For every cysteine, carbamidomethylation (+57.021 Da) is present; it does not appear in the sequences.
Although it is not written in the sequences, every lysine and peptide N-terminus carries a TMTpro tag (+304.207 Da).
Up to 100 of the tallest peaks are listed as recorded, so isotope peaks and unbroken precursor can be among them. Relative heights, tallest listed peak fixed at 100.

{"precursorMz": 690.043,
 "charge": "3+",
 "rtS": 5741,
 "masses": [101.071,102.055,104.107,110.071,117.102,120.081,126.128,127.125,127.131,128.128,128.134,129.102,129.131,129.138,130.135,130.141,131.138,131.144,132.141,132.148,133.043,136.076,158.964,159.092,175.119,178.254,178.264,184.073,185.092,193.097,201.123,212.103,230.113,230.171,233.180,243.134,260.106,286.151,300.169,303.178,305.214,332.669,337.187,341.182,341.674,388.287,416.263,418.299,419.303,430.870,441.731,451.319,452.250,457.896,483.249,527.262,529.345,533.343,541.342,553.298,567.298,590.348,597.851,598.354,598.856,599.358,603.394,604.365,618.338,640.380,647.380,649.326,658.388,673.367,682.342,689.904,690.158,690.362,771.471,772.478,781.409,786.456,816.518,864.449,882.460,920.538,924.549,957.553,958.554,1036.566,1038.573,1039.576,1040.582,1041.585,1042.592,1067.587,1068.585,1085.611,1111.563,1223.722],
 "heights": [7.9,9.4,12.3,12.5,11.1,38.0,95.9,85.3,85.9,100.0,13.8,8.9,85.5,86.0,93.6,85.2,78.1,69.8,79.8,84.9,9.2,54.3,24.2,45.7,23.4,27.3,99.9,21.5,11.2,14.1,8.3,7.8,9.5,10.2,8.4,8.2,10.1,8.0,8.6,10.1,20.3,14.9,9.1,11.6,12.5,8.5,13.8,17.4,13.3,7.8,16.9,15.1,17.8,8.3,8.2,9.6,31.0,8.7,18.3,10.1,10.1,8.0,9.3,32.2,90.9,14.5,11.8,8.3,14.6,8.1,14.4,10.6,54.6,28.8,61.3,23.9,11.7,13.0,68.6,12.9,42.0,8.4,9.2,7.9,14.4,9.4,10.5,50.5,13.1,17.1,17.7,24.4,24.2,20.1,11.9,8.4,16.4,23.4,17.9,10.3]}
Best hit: M(ox)TEVTTQWLEILQR - 0.99
Mods: oxidation on M1
Elemental formula: C85[13C]7H151N21[15N]2O28S
Explained intensity: 61%
Bond coverage: 13 of 13
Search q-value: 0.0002
Taxon: Mus musculus
Neutral mass: 2067.107 Da
Ion assignments: tag reporter at 128.128, tag reporter at 126.128, tag reporter at 130.135, tag reporter at 129.138, tag reporter at 127.131, tag reporter at 129.131, tag reporter at 127.125, tag reporter at 130.141, tag reporter at 132.148, tag reporter at 132.141, tag reporter at 131.138, tag reporter at 131.144, y6 at 771.471, b3 at 682.342, y5 at 658.388, y7 at 957.553, immonium W at 159.092, b4 at 781.409, y4 at 529.345, y1 at 175.119, y8 at 1085.611, tag ion at 305.214, b7 at 1111.563, b1 at 452.250, y8-17 at 1068.585, b3-64 at 618.338, b5 at 882.460, y3 at 416.263, tag reporter at 128.134, y7 isotope at 958.554, y6 isotope at 772.478, b2 at 553.298, y2 at 303.178, immonium E at 102.055, y5-18 at 640.380, y2-17 at 286.151, b5-18 at 864.449, immonium Q at 101.071

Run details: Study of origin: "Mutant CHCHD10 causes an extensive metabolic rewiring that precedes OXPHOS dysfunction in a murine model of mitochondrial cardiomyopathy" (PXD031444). Species sampled: Mus musculus. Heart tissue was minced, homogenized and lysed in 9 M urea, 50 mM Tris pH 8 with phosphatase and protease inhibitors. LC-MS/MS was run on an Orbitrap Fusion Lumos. Sample details: material: heart. The sample was digested using trypsin. MS instrument: Orbitrap Fusion Lumos | fragmentation: HCD.